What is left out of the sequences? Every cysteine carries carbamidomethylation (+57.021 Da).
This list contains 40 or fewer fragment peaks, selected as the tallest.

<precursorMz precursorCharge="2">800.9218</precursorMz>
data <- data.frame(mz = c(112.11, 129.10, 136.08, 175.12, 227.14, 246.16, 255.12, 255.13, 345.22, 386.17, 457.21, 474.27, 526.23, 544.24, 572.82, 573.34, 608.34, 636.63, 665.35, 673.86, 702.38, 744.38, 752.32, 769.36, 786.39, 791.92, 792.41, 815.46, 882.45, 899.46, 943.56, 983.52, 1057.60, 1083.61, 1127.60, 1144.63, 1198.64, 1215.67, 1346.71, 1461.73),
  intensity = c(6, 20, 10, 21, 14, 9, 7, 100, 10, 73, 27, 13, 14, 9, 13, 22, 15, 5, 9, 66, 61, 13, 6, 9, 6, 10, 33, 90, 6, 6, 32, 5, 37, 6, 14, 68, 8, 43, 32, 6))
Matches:
#1 (+26.02)-IDMASNKIEVEVAR - 85%
Mods: an acetaldehyde adduct on the N-terminus
Monoisotopic mass: 1599.8290 Da
Mass error: +0.0 ppm
Backbone bonds with an ion: 13 of 13
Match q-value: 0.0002
Species: Prevotella intermedia
Measured neutral mass: 1599.829 Da
Order taken from the database: none
Fragment ions: 112.11 (a1), 175.12 (y1), 227.14 (a2), 246.16 (y2), 255.13 (b2), 345.22 (y3), 386.17 (b3), 457.21 (b4), 474.27 (y4), 526.23 (b5-18), 544.24 (b5), 572.82 (y10^2), 573.34 (y5), 608.34 (y11^2), 665.35 (y12-17^2), 673.86 (y12^2), 702.38 (y6), 769.36 (b7-17), 786.39 (b7), 791.92 (prec-18^2), 792.41 (prec-17^2), 815.46 (y7), 899.46 (b8), 943.56 (y8), 1057.60 (y9), 1144.63 (y10), 1198.64 (y11-17), 1215.67 (y11), 1346.71 (y12), 1461.73 (y13)

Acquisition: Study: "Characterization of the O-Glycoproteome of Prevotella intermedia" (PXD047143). The analysed material came from Prevotella intermedia ATCC 25611 = DSM 20706. Sample conditions: strain: ATCC 25611. The protease here was trypsin. Tandem mass spectra were obtained on Orbitrap Fusion Lumos.